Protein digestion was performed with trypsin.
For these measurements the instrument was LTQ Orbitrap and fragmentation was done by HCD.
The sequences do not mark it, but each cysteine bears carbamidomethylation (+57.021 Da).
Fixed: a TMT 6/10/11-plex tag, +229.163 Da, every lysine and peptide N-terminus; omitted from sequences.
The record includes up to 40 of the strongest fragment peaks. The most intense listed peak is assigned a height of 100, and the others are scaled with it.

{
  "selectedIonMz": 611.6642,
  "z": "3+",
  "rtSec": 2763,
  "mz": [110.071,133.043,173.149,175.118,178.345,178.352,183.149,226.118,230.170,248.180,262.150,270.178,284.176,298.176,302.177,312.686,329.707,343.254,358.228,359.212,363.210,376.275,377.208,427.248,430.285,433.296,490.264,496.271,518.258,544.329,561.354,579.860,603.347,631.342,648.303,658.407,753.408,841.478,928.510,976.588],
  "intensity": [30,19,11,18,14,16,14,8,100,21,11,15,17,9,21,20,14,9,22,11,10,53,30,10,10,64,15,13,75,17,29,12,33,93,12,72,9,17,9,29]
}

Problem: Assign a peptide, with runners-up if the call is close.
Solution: QCIPISSCPQGK
Assignment confidence: near certain
Lower-ranked matches: none close

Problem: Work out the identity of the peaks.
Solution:
230.170 cleaved tag
631.342 b3
518.258 b2
658.407 y4
433.296 y2
376.275 y1
603.347 a3
561.354 y3
358.228 b1
133.043 Imm-C(cam)
841.478 b5
544.329 y3-NH3
490.264 a2
329.707 y4++
928.510 b6
298.176 int PIS
226.118 int PQ